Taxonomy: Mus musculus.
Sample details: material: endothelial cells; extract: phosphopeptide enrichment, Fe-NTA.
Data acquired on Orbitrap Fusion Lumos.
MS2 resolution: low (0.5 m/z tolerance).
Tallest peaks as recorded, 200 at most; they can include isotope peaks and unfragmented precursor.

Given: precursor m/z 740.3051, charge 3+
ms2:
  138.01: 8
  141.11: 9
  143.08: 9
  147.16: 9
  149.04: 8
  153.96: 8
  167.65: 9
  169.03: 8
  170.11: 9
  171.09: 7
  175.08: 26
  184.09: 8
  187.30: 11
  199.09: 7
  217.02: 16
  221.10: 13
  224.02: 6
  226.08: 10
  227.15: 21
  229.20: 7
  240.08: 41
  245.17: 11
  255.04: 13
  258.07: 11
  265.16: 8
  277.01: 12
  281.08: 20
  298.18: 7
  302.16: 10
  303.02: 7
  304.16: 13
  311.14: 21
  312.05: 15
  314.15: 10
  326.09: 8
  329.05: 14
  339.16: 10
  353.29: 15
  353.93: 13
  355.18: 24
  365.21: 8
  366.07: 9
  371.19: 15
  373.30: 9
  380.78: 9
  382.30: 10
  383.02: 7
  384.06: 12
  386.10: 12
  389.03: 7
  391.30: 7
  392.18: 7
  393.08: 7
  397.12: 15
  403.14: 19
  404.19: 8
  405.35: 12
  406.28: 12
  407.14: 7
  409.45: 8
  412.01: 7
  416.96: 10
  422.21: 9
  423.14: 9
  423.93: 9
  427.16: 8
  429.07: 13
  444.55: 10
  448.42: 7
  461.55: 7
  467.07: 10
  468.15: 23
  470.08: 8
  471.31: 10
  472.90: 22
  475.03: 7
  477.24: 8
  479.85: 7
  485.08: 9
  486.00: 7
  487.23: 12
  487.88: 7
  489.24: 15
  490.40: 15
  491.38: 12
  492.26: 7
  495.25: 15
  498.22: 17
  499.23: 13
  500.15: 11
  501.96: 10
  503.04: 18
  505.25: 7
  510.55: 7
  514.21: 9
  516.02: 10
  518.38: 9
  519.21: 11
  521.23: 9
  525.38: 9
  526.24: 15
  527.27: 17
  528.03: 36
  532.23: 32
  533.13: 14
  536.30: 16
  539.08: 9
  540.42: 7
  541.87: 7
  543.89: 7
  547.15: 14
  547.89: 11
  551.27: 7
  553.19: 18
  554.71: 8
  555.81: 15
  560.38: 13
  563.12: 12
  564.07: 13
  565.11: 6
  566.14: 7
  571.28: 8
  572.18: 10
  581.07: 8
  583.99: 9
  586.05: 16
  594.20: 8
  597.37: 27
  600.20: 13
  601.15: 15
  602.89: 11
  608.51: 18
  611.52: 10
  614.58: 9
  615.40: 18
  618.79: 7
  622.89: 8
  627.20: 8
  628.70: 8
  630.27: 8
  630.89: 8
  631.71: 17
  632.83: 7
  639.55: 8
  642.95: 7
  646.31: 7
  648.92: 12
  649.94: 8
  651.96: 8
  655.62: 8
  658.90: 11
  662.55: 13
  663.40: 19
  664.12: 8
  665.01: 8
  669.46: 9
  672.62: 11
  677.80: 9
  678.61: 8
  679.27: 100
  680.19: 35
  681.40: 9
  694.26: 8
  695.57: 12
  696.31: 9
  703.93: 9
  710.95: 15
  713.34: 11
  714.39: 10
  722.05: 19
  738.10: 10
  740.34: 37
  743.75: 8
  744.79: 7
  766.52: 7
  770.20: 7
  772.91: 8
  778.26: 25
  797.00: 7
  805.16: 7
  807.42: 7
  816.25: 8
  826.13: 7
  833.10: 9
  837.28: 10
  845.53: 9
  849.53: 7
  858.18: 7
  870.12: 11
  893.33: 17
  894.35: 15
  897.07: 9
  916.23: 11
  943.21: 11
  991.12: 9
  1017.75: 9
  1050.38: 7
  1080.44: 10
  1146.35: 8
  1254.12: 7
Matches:
- GTVAVGDS(+79.97)EEDGEDVFEVER - strong
- GT(+79.97)VAVGDSEEDGEDVFEVER - very weak
Mods: phosphorylation on S8 | Formula: C88H136N23O42P | Protein match: M-phase phosphoprotein 8 (Mphosph8, Q3TYA6) | Location: 44-63 | Neutral mass: 2217.893 Da
Peak assignments under the best match: 175.08 [y1]; 240.08 [b3-18]; 258.07 [b3]; 304.16 [y2]; 311.14 [b4-18]; 329.05 [b4]; 386.10 [y3-17]; 403.14 [y3]; 514.21 [y4-18]; 532.23 [y4]; 533.13 [y4 isotope]; 600.20 [b7]; 679.27 [y5]; 680.19 [y5 isotope]; 778.26 [y6]; 893.33 [y7]